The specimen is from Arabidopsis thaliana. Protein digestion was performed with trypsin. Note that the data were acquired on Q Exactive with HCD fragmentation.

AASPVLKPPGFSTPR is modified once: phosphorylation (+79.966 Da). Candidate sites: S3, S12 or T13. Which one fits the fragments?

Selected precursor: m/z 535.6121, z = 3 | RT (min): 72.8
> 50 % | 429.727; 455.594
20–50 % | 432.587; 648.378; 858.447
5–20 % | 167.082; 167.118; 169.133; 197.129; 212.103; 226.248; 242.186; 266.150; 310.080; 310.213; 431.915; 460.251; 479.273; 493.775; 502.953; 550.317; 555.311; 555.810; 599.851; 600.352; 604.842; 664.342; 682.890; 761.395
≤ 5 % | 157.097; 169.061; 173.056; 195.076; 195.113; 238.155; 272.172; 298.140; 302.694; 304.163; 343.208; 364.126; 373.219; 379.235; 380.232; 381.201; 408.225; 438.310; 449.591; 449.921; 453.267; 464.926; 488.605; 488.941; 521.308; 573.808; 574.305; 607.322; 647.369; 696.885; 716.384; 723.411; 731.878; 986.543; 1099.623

When tested against y8(2+) at 429.727, y12(2+) at 648.378 and y8 at 858.447, the placement at S3 holds and the placement at S12 does not. A modification at S3 accounts for y8(2+) at 429.727, y12(2+) at 648.378 and y8 at 858.447, whereas one at T13 does not. It sits on S3: AAS[Phospho]PVLKPPGFSTPR.

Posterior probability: 99%
Ion assignments:
  167.118 PP-CO internal
  169.133 PV-CO internal
  195.113 PP internal
  197.129 PV internal
  212.103 b3-H3PO4
  242.186 LK internal
  272.172 y2
  304.163 y5(2+)
  310.080 b3
  310.213 PVL internal
  364.126 S[Phospho]PV internal
  373.219 y3
  380.232 KPPG internal
  381.201 y7(2+)
  408.225 b5-H3PO4
  429.727 y8(2+)
  432.587 y12(3+)
  438.310 PVLK internal
  460.251 y4
  493.775 y9(2+)
  502.953 precursor-H3PO4(3+)
  521.308 b6-H3PO4
  550.317 y10(2+)
  599.851 y11(2+)
  600.352 y11(2+) 13C
  607.322 y5
  648.378 y12(2+)
  664.342 y6
  682.890 y13-H3PO4(2+)
  731.878 y13(2+)
  761.395 y7
  858.447 y8
  986.543 y9
  1099.623 y10